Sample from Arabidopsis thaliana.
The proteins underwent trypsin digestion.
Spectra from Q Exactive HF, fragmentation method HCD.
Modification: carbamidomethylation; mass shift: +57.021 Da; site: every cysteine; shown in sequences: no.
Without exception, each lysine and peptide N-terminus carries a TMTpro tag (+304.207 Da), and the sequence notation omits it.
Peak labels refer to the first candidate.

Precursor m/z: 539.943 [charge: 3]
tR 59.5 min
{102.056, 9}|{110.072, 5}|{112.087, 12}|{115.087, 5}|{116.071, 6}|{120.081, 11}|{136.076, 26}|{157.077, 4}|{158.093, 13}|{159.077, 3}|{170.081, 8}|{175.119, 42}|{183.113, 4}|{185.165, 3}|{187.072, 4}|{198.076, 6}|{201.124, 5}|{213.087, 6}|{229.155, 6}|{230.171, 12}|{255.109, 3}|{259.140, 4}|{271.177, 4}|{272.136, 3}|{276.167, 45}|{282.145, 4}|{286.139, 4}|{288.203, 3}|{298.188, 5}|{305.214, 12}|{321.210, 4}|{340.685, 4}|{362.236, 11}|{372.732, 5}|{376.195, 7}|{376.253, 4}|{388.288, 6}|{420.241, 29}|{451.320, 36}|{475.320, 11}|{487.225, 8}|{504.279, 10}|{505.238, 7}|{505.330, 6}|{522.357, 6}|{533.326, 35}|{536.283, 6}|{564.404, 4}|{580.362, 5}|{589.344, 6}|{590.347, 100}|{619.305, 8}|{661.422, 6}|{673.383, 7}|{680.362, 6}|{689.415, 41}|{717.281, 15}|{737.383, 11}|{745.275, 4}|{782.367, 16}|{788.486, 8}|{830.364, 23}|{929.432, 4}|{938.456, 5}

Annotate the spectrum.
112.087 → immonium R-NH3
136.076 → immonium Y
158.093 → y1-NH3
175.119 → y1
259.140 → y2-NH3
276.167 → y2
305.214 → intact tag
420.241 → b1
504.279 → y4
505.330 → a2
533.326 → b2
619.305 → y5
673.383 → b4-CH4SO
680.362 → b3
737.383 → b4
782.367 → y6
938.456 → y8

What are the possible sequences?
DIM(ox)GVYDLDTR (confidence 99%)

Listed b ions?
b1, b2, b3 and b4.

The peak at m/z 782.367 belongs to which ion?
Assignment for m/z 782.367: y6, i.e. the last 6 residues (YDLDTR), charge 1+.

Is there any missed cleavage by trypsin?
It has none.

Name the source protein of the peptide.
Carbamoyl phosphate synthase small chain, chloroplastic (CARA, Q9LVW7), residues 159 to 169; number of other genes with the same peptide: 2.